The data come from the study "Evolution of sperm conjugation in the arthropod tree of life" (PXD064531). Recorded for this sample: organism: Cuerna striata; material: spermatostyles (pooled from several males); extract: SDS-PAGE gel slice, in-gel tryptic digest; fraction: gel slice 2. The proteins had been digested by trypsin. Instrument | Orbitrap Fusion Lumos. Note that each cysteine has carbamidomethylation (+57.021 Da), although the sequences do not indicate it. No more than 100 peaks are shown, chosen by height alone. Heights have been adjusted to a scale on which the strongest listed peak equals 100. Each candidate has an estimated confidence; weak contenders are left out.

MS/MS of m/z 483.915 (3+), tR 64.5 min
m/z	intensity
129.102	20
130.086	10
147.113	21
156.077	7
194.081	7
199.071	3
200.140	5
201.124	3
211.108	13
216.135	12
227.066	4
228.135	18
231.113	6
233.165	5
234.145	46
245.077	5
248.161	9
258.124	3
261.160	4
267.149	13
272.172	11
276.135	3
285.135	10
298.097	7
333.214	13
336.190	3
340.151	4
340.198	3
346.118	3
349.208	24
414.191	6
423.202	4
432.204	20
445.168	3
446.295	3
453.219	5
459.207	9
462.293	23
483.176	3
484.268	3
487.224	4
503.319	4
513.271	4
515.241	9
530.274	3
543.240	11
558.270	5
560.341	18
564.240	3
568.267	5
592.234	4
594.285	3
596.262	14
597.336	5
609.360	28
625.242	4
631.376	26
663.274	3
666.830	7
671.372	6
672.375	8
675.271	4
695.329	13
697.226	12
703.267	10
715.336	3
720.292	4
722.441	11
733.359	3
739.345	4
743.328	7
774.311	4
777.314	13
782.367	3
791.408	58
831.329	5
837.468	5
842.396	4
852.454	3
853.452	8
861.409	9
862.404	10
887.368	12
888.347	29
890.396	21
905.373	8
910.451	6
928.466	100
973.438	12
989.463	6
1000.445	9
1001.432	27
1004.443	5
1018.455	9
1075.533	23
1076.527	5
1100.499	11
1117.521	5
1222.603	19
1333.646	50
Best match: VQFFHCAGGLVSK - 0.99
Formula: C66H100N18O17S
Bonds covered: 11 of 12
Fragment ions: 147.113 [y1], 234.145 [y2], 333.214 [y3], 446.295 [y4], 503.319 [y5], 560.341 [y6], 631.376 [y7], 791.408 [y8], 928.466 [y9], 1075.533 [y10], 1222.603 [y11], 228.135 [b2], 890.396 [b7], 1004.443 [b9], 1117.521 [b10], 129.102 [y1-18], 130.086 [y1-17], 216.135 [y2-18], 910.451 [y9-18], 1333.646 [y12-17], 666.830 [y12-18(2+)], 211.108 [b2-17], 1100.499 [b10-17], 200.140 [a2], 862.404 [a7], 276.135 [int QF], 285.135 [int FH], 298.097 [int HC], 346.118 [int CAGG], 423.202 [int QFF], 432.204 [int FFH], 445.168 [int FHC], 592.234 [int FFHC]